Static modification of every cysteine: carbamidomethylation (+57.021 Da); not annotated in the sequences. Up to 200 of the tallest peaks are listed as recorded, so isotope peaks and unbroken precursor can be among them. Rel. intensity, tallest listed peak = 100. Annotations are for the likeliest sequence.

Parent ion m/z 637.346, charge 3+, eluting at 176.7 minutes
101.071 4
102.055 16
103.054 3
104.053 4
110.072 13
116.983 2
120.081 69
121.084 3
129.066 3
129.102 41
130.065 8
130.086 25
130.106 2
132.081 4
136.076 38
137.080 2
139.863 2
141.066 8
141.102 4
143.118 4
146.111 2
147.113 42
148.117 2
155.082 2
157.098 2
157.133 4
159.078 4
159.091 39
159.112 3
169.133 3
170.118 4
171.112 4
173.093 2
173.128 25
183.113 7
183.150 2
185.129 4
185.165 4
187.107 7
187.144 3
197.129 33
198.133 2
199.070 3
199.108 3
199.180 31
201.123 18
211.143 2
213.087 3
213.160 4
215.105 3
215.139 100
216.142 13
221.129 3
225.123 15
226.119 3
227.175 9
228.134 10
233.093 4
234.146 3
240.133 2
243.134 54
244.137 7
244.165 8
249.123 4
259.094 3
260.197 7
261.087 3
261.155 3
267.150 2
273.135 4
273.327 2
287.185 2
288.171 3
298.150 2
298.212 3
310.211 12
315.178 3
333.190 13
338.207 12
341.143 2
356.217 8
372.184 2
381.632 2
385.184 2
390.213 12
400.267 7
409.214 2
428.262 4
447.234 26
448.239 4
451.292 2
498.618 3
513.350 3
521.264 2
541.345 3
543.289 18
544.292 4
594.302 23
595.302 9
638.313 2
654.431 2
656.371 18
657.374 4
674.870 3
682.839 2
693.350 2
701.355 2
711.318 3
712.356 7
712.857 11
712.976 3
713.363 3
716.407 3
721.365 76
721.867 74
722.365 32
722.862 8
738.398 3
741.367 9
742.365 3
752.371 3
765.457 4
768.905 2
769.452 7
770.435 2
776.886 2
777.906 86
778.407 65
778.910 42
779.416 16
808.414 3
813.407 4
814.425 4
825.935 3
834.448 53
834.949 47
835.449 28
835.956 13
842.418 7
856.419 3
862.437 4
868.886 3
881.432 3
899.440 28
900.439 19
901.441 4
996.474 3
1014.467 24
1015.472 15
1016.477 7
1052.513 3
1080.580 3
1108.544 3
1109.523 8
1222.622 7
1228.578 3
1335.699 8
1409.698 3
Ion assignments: 102.055: a1; 120.081: F immonium; 121.084: F immonium 13C; 129.102: y1-H2O; 130.086: y1-NH3; 130.106: y1-H2O 13C; 141.066: int. GT-H2O; 143.118: int. IG-CO; 147.113: y1; 148.117: y1 13C; 159.078: int. GT; 159.091: W immonium; 171.112: int. IG; 199.180: int. LI-CO; 215.139: a2; 216.142: a2 13C; 221.129: int. TF-CO; 225.123: b2-H2O; 227.175: int. LI; 243.134: b2; 244.137: b2 13C; 249.123: int. TF; 315.178: int. GRT; 333.190: y2; 338.207: b3-H2O; 356.217: b3; 390.213: y3; 428.262: int. IGRT; 447.234: y4; 448.239: y4 13C; 451.292: b4-H2O; 594.302: y5; 595.302: y5 13C; 712.356: y13-H2O++; 712.857: y13-NH3++; 713.363: y13-NH3++ 13C; 721.365: y13++; 721.867: y13++ 13C; 722.365: y13++ 13C2; 722.862: y13++ 13C3; 741.367: y6; 742.365: y6 13C; 765.457: b7-H2O; 768.905: y14-H2O++; 777.906: y14++; 778.407: y14++ 13C; 778.910: y14++ 13C2; 779.416: y14++ 13C3; 825.935: y15-NH3++; 834.448: y15++; 834.949: y15++ 13C; 835.449: y15++ 13C2; 835.956: y15++ 13C3; 842.418: y7; 881.432: y8-H2O; 899.440: y8; 900.439: y8 13C; 901.441: y8 13C2; 1014.467: y9; 1015.472: y9 13C; 1016.477: y9 13C2
Proposed peptide: ELIIGRTIN(+0.98)GTFFGGWK (0.99)
Calculated monoisotopic mass: 1909.0098 Da
Bonds covered: 12 of 16
Residues whose order the peaks leave open: E1-L2, G5-I8

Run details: The sample derives from Homo sapiens. Sample conditions: method: Q Exactive, LC-MS/MS. Ion dissociation was performed by HCD.